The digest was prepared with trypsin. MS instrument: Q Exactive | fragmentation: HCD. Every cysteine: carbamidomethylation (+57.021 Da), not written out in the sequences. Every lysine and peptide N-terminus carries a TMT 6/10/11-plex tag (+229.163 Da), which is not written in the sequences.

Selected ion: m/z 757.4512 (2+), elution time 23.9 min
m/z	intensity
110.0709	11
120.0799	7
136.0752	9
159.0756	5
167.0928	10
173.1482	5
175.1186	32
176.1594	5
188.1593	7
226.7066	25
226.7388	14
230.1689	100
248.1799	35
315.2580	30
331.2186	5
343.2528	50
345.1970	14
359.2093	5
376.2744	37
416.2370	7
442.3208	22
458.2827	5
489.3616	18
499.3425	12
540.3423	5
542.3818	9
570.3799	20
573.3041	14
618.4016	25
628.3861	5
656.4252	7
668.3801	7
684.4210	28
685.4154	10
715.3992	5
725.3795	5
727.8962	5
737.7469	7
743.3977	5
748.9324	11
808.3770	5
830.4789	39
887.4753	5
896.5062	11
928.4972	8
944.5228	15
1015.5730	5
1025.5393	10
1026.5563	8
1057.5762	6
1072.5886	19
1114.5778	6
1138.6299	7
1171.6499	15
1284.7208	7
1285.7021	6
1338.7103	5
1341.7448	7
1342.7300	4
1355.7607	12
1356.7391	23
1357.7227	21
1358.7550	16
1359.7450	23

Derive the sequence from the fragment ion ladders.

The precursor m/z of 757.4512 at charge 2+ translates to a neutral mass of 1512.888 Da.

y ladder, read from the C-terminal end, beginning with water plus a proton (19.018):
y1 376.2744: +357.2566 = K(+229.16)
y2 489.3616: +113.0872 = L/I
y3 618.4016: +129.0400 = E
y5 830.4789: +212.0773 = a gap that may be D + P (this step gives no order)
y6 944.5228: +114.0439 = N
y 1072.5886: +128.0658 = a gap that may be Q, or A + G (this step gives no order)
y 1171.6499: +99.0613 = V
Mass difference, last y ion to MH+: 342.25 = L/I with the terminal +229.16

b series, N-terminal residue first, counted from a proton (1.007):
b1 343.2528: +342.2455 = L/I with the terminal +229.16
b2 442.3208: +99.0680 = V
b3 499.3425: +57.0217 = G
b4 570.3799: +71.0374 = A
b5 684.4210: +114.0411 = N
b7 896.5062: +212.0852 = a gap that may be D + P (this step gives no order)
b8 1025.5393: +129.0331 = E
b9 1138.6299: +113.0906 = L/I
Spacing between the final b ion and MH+ minus water: 357.25 = K(+229.16)

Together the steps give LVGAN<212.0852>ELK, with each open stretch written as its mass. Any L could be I.

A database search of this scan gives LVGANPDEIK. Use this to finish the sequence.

PD accounts for the 212.0852 gap (calc. 212.080).
Its calculated mass is 1512.892 Da, and the precursor gives 1512.888.

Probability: 0.99
Fragment matches: [(230.1689, "intact tag"), (315.2580, "a1"), (343.2528, "b1"), (376.2744, "y1"), (442.3208, "b2"), (489.3616, "y2"), (499.3425, "b3"), (542.3818, "a4"), (570.3799, "b4"), (618.4016, "y3"), (656.4252, "a5"), (684.4210, "b5"), (685.4154, "b5 M+1"), (748.9324, "prec-NH3++"), (830.4789, "y5"), (896.5062, "b7"), (944.5228, "y6"), (1025.5393, "b8"), (1026.5563, "b8 M+1"), (1072.5886, "y8"), (1138.6299, "b9"), (1171.6499, "y9")]